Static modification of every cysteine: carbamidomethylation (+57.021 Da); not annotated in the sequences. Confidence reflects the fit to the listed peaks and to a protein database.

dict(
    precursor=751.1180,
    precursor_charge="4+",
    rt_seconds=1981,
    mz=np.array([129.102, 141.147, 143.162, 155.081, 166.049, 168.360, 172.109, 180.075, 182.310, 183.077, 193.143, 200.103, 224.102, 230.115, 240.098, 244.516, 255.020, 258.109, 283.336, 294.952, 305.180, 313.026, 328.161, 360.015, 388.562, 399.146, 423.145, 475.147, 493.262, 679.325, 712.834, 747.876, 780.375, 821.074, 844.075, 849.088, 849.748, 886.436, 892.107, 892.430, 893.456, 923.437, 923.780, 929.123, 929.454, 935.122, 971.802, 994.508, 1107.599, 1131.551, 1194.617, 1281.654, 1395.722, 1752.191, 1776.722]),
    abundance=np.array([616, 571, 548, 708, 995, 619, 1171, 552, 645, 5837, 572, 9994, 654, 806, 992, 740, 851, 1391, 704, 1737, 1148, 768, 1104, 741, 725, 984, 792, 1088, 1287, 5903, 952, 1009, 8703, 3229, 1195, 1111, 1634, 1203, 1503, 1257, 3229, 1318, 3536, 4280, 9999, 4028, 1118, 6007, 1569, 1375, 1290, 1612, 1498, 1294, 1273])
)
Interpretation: AQQESAQAENHLNGKNSSLTLTGETSSAK (fairly confident)
PTMs: none
Molecular formula: C121H201N39O50
Bonds covered: 12 of 28
Taxon: Homo sapiens
Observed mass: 3000.443 Da
Stretches of unproven order: A1-Q2, S5-N16, G23-E24, T25-S26, S27-K29
Peak annotations:
m/z 129.10: y1-H2O
m/z 172.11: a2
m/z 183.08: b2-NH3
m/z 200.10: b2
m/z 230.12: internal-QE-CO
m/z 240.10: internal-QE-H2O
m/z 258.11: internal-QE
m/z 305.18: y3
m/z 328.16: b3
m/z 493.26: y5
m/z 679.33: y7
m/z 780.38: y8
m/z 849.09: y25 3+
m/z 892.11: y26 3+
m/z 893.46: y9
m/z 994.51: y10
m/z 1107.60: y11
m/z 1194.62: y12
m/z 1281.65: y13

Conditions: Organism: Homo sapiens. The enzyme used for digestion was trypsin. Note that fragmentation was by HCD.